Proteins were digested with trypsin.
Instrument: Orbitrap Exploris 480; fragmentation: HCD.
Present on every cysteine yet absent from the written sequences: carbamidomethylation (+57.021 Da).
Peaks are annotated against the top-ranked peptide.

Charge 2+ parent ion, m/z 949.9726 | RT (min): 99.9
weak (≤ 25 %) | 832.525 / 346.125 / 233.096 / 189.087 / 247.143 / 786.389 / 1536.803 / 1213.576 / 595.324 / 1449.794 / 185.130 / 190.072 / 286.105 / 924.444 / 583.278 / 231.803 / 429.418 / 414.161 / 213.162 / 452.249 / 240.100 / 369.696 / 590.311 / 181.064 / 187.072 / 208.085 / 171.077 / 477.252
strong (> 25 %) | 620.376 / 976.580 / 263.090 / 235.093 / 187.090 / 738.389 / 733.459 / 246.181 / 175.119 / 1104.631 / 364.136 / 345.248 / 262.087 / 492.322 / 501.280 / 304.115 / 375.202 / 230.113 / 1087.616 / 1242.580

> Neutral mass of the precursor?
1897.931 Da [(m/z − 1.00728) × 2].

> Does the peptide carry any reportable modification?
Negative.

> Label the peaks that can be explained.
  246.181 y2
  345.248 y3
  492.322 y4
  620.376 y6
  733.459 y7
  832.525 y8
  976.580 y10
  1104.631 y11
  263.090 b2
  364.136 b3
  1087.616 y11-NH3
  346.125 b3-H2O
  235.093 a2
  171.077 TS-H2O internal
  189.087 TS internal
  230.113 TQ internal
  233.096 MT internal
  247.143 FV internal
  286.105 TSD-H2O internal
  304.115 TSD internal
  375.202 GAFV internal

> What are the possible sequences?
MMTSDTQQGSVIGAFVVK
Chance of being right: 0.99